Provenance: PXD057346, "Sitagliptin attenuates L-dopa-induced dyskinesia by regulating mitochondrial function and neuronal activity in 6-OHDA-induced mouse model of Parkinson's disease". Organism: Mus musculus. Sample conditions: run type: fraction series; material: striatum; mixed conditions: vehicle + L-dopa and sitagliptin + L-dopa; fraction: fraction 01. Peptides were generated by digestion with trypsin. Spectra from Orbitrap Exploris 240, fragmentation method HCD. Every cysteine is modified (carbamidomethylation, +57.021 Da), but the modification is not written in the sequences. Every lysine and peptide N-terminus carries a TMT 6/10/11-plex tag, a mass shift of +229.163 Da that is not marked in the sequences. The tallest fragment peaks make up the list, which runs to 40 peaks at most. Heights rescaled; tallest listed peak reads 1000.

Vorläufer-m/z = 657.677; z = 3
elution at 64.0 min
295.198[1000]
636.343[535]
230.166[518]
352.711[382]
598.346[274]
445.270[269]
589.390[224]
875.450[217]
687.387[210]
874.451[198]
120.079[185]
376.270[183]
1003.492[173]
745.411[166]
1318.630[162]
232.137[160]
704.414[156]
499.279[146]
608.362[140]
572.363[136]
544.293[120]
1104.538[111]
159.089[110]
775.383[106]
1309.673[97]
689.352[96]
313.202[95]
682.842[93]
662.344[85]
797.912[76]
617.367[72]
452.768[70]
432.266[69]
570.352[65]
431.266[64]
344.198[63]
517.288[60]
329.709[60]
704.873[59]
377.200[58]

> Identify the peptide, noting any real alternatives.
* M[Oxidation]WVFEETVN[Deamidated]GRK	secure, 99%

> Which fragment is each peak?
120.079 [imm(F)], 159.089 [imm(W)], 230.166 [tag ion], 295.198 [y3²⁺], 344.198 [y4-NH3²⁺], 352.711 [y4²⁺], 376.270 [y1], 377.200 [b1], 452.768 [y6²⁺], 499.279 [b2-CH4SO], 517.288 [y7²⁺], 572.363 [y3-NH3], 589.390 [y3], 598.346 [b3-CH4SO], 636.343 [p-CH4SO³⁺], 662.344 [b3], 687.387 [y4-NH3], 704.414 [y4], 704.873 [y10²⁺], 745.411 [b4-CH4SO], 797.912 [y11²⁺], 874.451 [b5-CH4SO], 875.450 [b5-CH4SO 13C], 1003.492 [b6-CH4SO], 1104.538 [b7-CH4SO], 1309.673 [y9], 1318.630 [b9-CH4SO]

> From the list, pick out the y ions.
y1, y3, y4, y6, y7, y9, y10 and y11.

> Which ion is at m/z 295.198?
The peak at m/z 295.198 is the ion y3²⁺, which here means the last 3 residues (GRK), charge 2+.

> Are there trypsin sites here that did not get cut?
Missed sites: 1, after R11.